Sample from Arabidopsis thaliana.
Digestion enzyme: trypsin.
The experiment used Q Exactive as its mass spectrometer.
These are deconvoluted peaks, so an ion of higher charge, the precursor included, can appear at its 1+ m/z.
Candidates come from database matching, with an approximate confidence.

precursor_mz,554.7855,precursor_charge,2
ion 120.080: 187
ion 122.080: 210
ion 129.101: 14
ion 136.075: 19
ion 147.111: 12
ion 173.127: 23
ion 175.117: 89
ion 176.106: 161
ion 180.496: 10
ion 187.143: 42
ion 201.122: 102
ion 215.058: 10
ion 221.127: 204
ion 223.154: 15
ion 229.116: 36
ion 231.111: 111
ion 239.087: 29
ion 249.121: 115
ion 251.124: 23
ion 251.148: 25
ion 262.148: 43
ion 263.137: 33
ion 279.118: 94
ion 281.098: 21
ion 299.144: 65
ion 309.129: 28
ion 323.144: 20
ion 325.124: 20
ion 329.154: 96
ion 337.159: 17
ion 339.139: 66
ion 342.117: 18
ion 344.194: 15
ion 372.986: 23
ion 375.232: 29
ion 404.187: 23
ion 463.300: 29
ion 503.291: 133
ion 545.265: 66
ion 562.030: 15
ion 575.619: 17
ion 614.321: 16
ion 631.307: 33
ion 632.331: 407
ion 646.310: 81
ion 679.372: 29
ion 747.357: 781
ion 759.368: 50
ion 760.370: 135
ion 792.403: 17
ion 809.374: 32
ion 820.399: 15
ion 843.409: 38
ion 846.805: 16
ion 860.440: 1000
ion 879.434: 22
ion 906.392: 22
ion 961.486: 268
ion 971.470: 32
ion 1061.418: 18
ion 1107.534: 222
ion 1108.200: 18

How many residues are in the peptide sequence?
Its length is 9 residues.

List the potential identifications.
FTLDEQLSR - 99%

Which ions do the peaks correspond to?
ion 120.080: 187 imm(F)
ion 122.080: 210 none
ion 129.101: 14 none
ion 136.075: 19 none
ion 147.111: 12 none
ion 173.127: 23 internal-LS-28
ion 175.117: 89 y1
ion 176.106: 161 none
ion 180.496: 10 none
ion 187.143: 42 none
ion 201.122: 102 internal-LS
ion 215.058: 10 none
ion 221.127: 204 a2
ion 223.154: 15 none
ion 229.116: 36 internal-LD
ion 231.111: 111 b2-18
ion 239.087: 29 none
ion 249.121: 115 b2
ion 251.124: 23 none
ion 251.148: 25 none
ion 262.148: 43 y2
ion 263.137: 33 none
ion 279.118: 94 none
ion 281.098: 21 none
ion 299.144: 65 none
ion 309.129: 28 none
ion 323.144: 20 none
ion 325.124: 20 none
ion 329.154: 96 none
ion 337.159: 17 none
ion 339.139: 66 none
ion 342.117: 18 none
ion 344.194: 15 b3-18
ion 372.986: 23 none
ion 375.232: 29 y3
ion 404.187: 23 none
ion 463.300: 29 none
ion 503.291: 133 y4
ion 545.265: 66 none
ion 562.030: 15 none
ion 575.619: 17 none
ion 614.321: 16 y5-18
ion 631.307: 33 none
ion 632.331: 407 y5
ion 646.310: 81 none
ion 679.372: 29 none
ion 747.357: 781 y6
ion 759.368: 50 none
ion 760.370: 135 none
ion 792.403: 17 none
ion 809.374: 32 none
ion 820.399: 15 none
ion 843.409: 38 y7-17
ion 846.805: 16 none
ion 860.440: 1000 y7
ion 879.434: 22 none
ion 906.392: 22 none
ion 961.486: 268 y8
ion 971.470: 32 none
ion 1061.418: 18 none
ion 1107.534: 222 none
ion 1108.200: 18 none

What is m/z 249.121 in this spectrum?
The signal at m/z 249.121 is annotated b2: the first 2 residues (FT), charge 1+.

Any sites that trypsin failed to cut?
Count: 0.

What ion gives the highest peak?
m/z 860.440 corresponds to y7, i.e. the last 7 residues (LDEQLSR), charge 1+.

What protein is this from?
Valine--tRNA ligase, chloroplastic/mitochondrial 2 (EMB2247, F4KE63), residues 209 to 217; number of other genes with the same peptide: 3.